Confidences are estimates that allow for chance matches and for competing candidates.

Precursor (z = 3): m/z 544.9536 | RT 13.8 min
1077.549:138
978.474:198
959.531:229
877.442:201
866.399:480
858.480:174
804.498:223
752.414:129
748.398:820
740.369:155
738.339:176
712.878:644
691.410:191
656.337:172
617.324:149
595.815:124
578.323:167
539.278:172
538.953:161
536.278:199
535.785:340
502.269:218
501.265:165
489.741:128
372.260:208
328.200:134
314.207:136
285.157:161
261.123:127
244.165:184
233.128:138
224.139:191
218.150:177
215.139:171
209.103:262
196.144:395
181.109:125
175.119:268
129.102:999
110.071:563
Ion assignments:
  175.119 y1 +R
  656.337 y11++
  712.878 y12++ +L
  748.398 y13++ +A
  209.103 b2 +HA
  181.109 a2
  538.953 prec-H2O+++
  539.278 prec-NH3+++
  110.071 H immonium
Potential peptides:
#1 HALEQAERLPEPSR, 90%
Chemical formula: C69H113N23O23 | Explained intensity: 32% | Bond coverage: 4 of 13 | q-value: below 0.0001

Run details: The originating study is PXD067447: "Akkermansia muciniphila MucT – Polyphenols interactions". The sample was taken from Akkermansia muciniphila ATCC BAA-835. The peptides result from digestion with trypsin. Which instrument and fragmentation? Orbitrap Exploris 480 and HCD.